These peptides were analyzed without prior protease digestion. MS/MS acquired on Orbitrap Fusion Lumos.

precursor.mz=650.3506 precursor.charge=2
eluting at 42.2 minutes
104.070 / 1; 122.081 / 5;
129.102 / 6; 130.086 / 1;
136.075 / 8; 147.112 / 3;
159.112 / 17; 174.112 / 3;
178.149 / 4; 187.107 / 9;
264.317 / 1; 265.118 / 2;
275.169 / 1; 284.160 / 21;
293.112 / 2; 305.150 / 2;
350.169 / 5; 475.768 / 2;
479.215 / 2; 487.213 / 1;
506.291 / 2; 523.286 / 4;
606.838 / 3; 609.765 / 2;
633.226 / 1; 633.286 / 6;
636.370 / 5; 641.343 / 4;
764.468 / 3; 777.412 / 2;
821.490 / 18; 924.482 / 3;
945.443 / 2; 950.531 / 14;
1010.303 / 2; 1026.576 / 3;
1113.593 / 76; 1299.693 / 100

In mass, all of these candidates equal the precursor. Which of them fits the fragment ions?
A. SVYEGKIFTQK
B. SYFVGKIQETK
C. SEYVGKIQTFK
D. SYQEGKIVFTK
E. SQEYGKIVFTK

Candidate A. Count the b and y ions that match: 15 for A, 2 for B, 8 for C, 2 for D and 2 for E.

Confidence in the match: 99%
Peak identities: {"precursor": 1299.69, "y9": 1113.59, "y7": 821.49, "a2": 159.11, "y8": 950.53, "b2": 187.11, "immonium Y": 136.08, "y1-H2O": 129.10, "y5": 636.37, "b3": 350.17, "precursor-H2O^2": 641.34, "y4": 523.29, "y6": 764.47, "y1": 147.11, "y10^2": 606.84, "b8": 924.48, "int. YE": 293.11, "b7": 777.41, "int. YE-CO": 265.12, "y8^2": 475.77, "b4": 479.22, "y1-NH3": 130.09, "y2": 275.17}